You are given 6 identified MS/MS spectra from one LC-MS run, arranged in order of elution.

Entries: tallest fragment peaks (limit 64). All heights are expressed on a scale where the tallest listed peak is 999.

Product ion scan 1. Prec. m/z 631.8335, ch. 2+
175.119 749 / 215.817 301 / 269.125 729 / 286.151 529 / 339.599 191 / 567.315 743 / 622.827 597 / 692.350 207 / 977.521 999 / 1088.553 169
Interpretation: ERPTAHPVAER
Confidence: 90%
Backbone bonds with an ion: 4 of 10
What each peak is: 175.119 -> y_1, 269.125 -> b_2-NH3, 286.151 -> b_2, 567.315 -> y_10++, 622.827 -> p-H2O++, 692.350 -> b_6, 977.521 -> y_9, 1088.553 -> b_10

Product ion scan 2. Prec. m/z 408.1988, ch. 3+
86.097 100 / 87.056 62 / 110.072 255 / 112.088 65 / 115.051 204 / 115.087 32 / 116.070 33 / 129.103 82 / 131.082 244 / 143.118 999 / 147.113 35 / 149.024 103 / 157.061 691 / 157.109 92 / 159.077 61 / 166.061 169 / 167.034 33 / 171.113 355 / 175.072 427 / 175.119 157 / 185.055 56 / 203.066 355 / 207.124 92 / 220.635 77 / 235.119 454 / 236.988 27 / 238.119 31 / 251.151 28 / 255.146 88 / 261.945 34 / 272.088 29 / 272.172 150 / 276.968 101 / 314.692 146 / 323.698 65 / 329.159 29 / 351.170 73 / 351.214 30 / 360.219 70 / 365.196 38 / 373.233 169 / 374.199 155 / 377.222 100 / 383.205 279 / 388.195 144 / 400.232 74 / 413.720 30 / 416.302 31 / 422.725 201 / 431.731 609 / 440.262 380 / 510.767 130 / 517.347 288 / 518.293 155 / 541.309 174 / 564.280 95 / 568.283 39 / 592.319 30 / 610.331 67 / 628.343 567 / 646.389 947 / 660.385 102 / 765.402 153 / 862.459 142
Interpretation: SDSAPHSTPAPR
Confidence: 99%
Backbone bonds with an ion: 9 of 11
What each peak is: 110.072 -> Imm-H, 112.088 -> Imm-R-NH3, 157.109 -> y_1-H2O, 175.072 -> a_2, 175.119 -> y_1, 185.055 -> b_2-H2O, 203.066 -> b_2, 220.635 -> y_4++, 255.146 -> y_2-NH3, 272.088 -> b_3-H2O, 272.172 -> y_2, 374.199 -> y_7-H2O++, 383.205 -> y_7++, 422.725 -> y_8-H2O++, 431.731 -> y_8++, 440.262 -> y_4, 510.767 -> y_10++, 541.309 -> y_5, 568.283 -> y_11++, 610.331 -> y_6-H2O, 628.343 -> y_6, 765.402 -> y_7, 862.459 -> y_8

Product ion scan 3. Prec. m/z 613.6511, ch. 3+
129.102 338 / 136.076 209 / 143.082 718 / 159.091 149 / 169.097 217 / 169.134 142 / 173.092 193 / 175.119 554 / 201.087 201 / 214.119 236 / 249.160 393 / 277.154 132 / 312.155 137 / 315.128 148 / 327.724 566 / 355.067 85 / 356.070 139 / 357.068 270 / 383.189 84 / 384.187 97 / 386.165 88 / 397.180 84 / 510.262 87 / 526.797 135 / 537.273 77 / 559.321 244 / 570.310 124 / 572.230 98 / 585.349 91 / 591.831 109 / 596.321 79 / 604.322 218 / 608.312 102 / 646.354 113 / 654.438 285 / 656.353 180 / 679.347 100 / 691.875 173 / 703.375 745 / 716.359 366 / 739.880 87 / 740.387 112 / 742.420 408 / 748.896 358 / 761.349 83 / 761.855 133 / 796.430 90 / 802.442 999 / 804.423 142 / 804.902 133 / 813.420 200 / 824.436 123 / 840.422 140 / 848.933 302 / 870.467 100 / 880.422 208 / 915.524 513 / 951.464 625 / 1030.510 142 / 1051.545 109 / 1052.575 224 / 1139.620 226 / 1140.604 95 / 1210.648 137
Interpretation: AAAENATASHIVGSPSTVR
Confidence: 99%
Backbone bonds with an ion: 14 of 18
What each peak is: 143.082 -> b_2, 173.092 -> int AT, 175.119 -> y_1, 201.087 -> int AE, 214.119 -> b_3, 315.128 -> int AEN, 386.165 -> int AAEN, 397.180 -> int TASH, 526.797 -> y_10++, 559.321 -> y_5, 570.310 -> y_11++, 646.354 -> y_6, 656.353 -> y_13++, 691.875 -> y_14++, 703.375 -> y_7, 739.880 -> y_15-H2O++, 740.387 -> y_15-NH3++, 748.896 -> y_15++, 802.442 -> y_8, 804.902 -> y_16-NH3++, 813.420 -> y_16++, 840.422 -> y_17-NH3++, 848.933 -> y_17++, 915.524 -> y_9, 1052.575 -> y_10, 1139.620 -> y_11, 1210.648 -> y_12

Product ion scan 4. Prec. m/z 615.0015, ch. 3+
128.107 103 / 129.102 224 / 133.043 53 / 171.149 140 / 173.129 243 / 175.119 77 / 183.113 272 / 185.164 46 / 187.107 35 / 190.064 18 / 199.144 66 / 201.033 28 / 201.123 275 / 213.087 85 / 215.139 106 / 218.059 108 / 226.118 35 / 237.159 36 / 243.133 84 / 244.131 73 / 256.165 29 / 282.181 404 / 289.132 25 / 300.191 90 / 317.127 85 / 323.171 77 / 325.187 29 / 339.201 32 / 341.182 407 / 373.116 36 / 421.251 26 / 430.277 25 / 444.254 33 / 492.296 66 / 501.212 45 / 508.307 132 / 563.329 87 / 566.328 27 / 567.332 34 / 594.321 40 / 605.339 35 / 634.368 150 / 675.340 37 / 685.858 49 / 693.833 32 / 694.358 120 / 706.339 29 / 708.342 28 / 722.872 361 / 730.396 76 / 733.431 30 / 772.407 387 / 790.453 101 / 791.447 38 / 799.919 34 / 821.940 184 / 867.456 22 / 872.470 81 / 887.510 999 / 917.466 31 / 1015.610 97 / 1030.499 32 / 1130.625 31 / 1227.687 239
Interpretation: VTVVGC(+57.02)PDKPGVAAAVFR
Confidence: 99%
Backbone bonds with an ion: 16 of 17
What each peak is: 133.043 -> Imm-C(cam), 171.149 -> int VV-CO, 173.129 -> a_2, 175.119 -> y_1, 183.113 -> b_2-H2O, 190.064 -> int GC(+57.02)-CO, 199.144 -> int VV, 201.123 -> b_2, 213.087 -> int PD, 218.059 -> int GC(+57.02), 244.131 -> int DK, 256.165 -> int VVG, 282.181 -> b_3-H2O, 300.191 -> b_3, 317.127 -> int VGC(+57.02), 325.187 -> int PGVA, 341.182 -> int PDK, 373.116 -> int C(+57.02)PD, 421.251 -> y_3, 444.254 -> y_9++, 492.296 -> y_4, 501.212 -> int C(+57.02)PDK, 508.307 -> y_10++, 563.329 -> y_5, 594.321 -> int PDKPGV, 605.339 -> y_12-H2O++, 634.368 -> y_6, 685.858 -> y_13-NH3++, 694.358 -> y_13++, 722.872 -> y_14++, 733.431 -> y_7, 772.407 -> y_15++, 790.453 -> y_8, 821.940 -> y_16++, 872.470 -> y_17++, 887.510 -> y_9, 1015.610 -> y_10, 1130.625 -> y_11, 1227.687 -> y_12

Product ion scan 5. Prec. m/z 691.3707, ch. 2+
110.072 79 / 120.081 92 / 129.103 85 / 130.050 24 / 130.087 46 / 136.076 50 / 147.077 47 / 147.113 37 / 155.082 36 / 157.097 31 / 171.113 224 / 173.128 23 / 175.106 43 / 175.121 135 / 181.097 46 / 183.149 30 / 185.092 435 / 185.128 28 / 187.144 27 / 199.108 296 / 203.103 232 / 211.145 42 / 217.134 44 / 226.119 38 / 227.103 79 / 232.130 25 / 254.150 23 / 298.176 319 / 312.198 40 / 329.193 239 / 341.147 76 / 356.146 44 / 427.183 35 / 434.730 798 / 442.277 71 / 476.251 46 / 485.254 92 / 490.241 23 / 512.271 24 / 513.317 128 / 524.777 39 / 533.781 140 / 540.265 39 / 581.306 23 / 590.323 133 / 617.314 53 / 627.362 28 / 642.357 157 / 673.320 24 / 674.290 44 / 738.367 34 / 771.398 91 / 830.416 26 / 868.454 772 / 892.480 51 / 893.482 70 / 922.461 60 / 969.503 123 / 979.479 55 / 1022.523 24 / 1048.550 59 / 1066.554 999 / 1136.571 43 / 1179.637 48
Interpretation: TTLPTPEEALPGR
Confidence: 99%
Backbone bonds with an ion: 10 of 12
What each peak is: 155.082 -> int PG, 171.113 -> int PT-CO, 175.106 -> a_2, 175.121 -> y_1, 181.097 -> int PT-H2O, 183.149 -> int LP-CO, 185.092 -> b_2-H2O, 185.128 -> int AL, 199.108 -> int PT, 203.103 -> b_2, 211.145 -> int LP, 227.103 -> int PE, 298.176 -> b_3-H2O, 329.193 -> y_3, 356.146 -> int PEE, 427.183 -> int PEEA, 434.730 -> y_8++, 442.277 -> y_4, 476.251 -> y_9-H2O++, 485.254 -> y_9++, 513.317 -> y_5, 524.777 -> y_10-H2O++, 533.781 -> y_10++, 540.265 -> int PEEAL, 590.323 -> y_11++, 642.357 -> y_6, 771.398 -> y_7, 868.454 -> y_8, 922.461 -> b_9-H2O, 969.503 -> y_9, 1048.550 -> y_10-H2O, 1066.554 -> y_10, 1179.637 -> y_11

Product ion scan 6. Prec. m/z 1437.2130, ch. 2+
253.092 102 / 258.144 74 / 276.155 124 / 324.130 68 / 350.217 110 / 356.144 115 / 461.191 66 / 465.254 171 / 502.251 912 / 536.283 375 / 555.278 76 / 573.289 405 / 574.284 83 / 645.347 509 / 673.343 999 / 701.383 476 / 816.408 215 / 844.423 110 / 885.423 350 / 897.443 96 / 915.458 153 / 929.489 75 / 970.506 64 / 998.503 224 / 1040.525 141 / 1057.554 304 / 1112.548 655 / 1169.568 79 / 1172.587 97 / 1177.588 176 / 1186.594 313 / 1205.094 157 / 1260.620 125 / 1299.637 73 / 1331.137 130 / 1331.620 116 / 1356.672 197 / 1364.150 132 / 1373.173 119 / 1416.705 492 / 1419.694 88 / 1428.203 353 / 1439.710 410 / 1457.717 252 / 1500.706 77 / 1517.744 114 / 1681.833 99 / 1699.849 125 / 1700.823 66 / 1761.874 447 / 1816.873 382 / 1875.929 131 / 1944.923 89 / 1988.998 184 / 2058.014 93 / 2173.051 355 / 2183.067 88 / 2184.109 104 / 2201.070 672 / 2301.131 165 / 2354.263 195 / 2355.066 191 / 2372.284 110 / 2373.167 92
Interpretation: VLHDAHPDLNPFTPFDQIDKAPEEK
Confidence: 99%
Backbone bonds with an ion: 19 of 24
What each peak is: 253.092 -> int HD, 258.144 -> y_2-H2O, 276.155 -> y_2, 324.130 -> int HDA, 350.217 -> b_3, 356.144 -> int PEE, 461.191 -> int HDAH, 502.251 -> y_4, 536.283 -> b_5, 555.278 -> y_5-H2O, 573.289 -> y_5, 645.347 -> a_6, 673.343 -> b_6, 701.383 -> y_6, 816.408 -> y_7, 885.423 -> b_8, 929.489 -> y_8, 970.506 -> a_9, 998.503 -> b_9, 1040.525 -> y_9-NH3, 1057.554 -> y_9, 1112.548 -> b_10, 1169.568 -> y_20++, 1172.587 -> y_10, 1177.588 -> b_21-H2O++, 1186.594 -> b_21++, 1205.094 -> y_21++, 1299.637 -> b_23++, 1331.137 -> y_23++, 1356.672 -> b_12, 1364.150 -> b_24++, 1416.705 -> y_12, 1428.203 -> p-H2O++, 1439.710 -> b_13-H2O, 1457.717 -> b_13, 1500.706 -> y_13-NH3, 1517.744 -> y_13, 1761.874 -> y_15, 1816.873 -> b_16, 1875.929 -> y_16, 1944.923 -> b_17, 1988.998 -> y_17, 2058.014 -> b_18, 2173.051 -> b_19, 2183.067 -> y_19-H2O, 2201.070 -> y_19, 2301.131 -> b_20

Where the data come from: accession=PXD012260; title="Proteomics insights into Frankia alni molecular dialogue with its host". Species of origin: Frankia alni ACN14a. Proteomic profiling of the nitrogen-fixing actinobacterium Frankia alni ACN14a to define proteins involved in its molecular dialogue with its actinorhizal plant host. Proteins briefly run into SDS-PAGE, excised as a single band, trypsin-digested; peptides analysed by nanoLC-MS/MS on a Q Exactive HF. Sample conditions: strain: ACN14a. Cleaved with trypsin.